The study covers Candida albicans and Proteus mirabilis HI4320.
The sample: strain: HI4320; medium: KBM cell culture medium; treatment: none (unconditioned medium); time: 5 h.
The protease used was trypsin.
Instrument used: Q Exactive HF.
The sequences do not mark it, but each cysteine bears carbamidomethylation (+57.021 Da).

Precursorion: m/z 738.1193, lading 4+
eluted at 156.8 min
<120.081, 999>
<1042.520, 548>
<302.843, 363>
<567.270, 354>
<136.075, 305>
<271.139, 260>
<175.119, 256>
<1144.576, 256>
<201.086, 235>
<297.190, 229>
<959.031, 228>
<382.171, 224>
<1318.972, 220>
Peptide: EAAQYVLEGNEFLGATITPQHLMFNR
Reliability: uncertain
Peak labels:
| m/z | ion |
|---|---|
| 120.081 | F immonium |
| 136.075 | Y immonium |
| 175.119 | y1 |
| 201.086 | b2 |
| 271.139 | AAQ internal |
| 382.171 | b4-H2O |
| 567.270 | y4 |
| 1042.520 | y8 |
| 1144.576 | y20^2 |